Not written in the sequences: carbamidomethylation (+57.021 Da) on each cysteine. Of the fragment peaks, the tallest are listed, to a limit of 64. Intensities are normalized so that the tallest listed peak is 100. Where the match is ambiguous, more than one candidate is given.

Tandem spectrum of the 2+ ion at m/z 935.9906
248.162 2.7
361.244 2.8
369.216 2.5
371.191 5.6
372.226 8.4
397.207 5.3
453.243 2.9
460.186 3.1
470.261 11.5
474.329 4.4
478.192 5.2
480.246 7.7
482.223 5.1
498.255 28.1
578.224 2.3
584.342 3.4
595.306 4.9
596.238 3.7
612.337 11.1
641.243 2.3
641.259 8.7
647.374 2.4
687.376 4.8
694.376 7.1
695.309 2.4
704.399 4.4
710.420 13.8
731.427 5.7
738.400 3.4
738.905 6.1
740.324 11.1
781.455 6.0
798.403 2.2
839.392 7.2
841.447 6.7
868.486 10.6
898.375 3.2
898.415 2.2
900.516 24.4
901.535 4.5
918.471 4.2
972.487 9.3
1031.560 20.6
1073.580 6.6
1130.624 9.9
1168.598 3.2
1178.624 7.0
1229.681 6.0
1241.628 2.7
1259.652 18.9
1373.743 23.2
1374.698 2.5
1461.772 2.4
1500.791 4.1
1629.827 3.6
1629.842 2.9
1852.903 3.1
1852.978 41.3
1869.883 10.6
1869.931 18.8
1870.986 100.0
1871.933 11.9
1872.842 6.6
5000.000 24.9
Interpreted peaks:
  248.16 y2 +TK
  361.24 y3 +I
  474.33 y4 +L
  731.43 y6 +EQ
  1073.58 y9 +DNI
  1259.65 y11 +GE
  1500.79 y13 +QL
  1629.83 y14 +E
  371.19 b3 +QIE
  612.34 b5 +QL
  798.40 b7 +GE
  1241.63 y11-H2O
  482.22 b4-NH3
  595.31 b5-NH3
  584.34 a5
  1870.99 p
Hits:
- QIEQLGEDNIEQLITK, 0.90
Theoretical neutral mass: 1869.9684 Da; Precursor error: -0.9 ppm; Explained intensity: 30%; Bonds covered: 8 of 15
Another precursor seems to contribute: GPIETPVFMPVGTQGTLK, charge 2, m/z 936.50; its peaks: b4 397.21, b5 498.26, y6 647.37, b7 694.38, y7 704.40, b8 841.45, y9 900.52, b9 972.49, y10 1031.56, y11 1178.62

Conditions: The biological material was derived from Adineta vaga. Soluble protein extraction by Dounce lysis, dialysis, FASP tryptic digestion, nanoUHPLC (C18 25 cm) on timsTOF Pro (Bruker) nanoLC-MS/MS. Sample conditions: material: whole animal soluble protein extract. Proteolytic enzyme: trypsin. The mass spectrometer was timsTOF Pro.